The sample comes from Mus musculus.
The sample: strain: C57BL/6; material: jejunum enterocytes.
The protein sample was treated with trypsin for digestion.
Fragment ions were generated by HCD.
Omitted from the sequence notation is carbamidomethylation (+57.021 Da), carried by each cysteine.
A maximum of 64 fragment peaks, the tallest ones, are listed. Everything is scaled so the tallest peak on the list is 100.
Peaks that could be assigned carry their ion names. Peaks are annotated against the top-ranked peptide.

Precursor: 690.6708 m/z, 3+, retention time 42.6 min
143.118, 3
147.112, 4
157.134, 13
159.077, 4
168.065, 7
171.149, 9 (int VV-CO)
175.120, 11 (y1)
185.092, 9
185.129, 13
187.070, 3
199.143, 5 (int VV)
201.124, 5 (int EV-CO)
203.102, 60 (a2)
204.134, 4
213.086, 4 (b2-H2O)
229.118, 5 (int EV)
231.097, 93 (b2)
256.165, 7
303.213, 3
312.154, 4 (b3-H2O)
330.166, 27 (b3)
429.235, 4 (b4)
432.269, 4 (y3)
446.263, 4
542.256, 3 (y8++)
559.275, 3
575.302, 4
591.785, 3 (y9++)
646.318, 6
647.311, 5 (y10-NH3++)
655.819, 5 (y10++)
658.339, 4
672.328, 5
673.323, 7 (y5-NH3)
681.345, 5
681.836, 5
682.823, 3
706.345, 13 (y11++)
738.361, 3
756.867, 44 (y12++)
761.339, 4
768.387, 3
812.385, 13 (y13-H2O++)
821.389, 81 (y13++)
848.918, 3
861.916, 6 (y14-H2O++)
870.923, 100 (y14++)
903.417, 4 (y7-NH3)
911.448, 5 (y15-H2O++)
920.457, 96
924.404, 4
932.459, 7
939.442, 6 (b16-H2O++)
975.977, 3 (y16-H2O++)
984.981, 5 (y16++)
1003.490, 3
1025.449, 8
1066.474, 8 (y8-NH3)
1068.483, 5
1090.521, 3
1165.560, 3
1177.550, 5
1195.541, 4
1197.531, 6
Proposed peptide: TEVVETTQVYTEEETRR (prob. 99%)
Mods: none | Formula: C86H140N24O35 | Error: -0.3 ppm | Intensity explained: 67% | Bonds covered: 11 of 16 | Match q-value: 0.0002 | Species: Mus musculus | Measured neutral mass: 2068.991 Da | Stretches of unproven order: Y10-E14, T15-R16
Probable second peptide in the scan: ALEESNYELEGK [z=2] - 147.112 = y1 | 185.129 = b2 | 204.134 = y2 | 446.263 = y4 | 575.302 = y5 | 1068.483 = y9 | 1197.531 = y10